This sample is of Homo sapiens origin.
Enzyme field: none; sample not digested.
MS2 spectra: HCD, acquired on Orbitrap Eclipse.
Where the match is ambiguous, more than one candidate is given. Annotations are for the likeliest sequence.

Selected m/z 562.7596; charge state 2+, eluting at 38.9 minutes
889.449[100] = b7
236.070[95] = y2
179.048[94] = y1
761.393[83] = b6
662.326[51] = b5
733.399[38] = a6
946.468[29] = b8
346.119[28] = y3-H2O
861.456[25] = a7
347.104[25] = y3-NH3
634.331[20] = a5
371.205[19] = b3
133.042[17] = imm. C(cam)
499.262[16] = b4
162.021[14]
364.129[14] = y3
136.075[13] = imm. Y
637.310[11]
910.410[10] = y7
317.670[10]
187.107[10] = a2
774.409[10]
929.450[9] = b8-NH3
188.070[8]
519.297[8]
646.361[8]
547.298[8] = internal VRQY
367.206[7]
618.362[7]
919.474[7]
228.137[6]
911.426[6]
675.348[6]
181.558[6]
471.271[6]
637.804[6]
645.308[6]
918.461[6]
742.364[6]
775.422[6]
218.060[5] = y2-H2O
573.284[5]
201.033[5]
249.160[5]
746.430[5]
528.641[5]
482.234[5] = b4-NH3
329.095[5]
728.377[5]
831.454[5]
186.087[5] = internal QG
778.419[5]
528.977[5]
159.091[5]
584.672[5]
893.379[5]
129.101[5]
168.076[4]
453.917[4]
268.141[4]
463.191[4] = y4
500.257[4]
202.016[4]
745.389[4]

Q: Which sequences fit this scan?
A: DVRQYVQGC(+57.02) (99%)

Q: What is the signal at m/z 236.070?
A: The peak at m/z 236.070 is y2: the last 2 residues (GC), charge 1+.

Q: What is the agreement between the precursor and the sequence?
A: m/z (calc) = 562.7613; error = -3.0 ppm.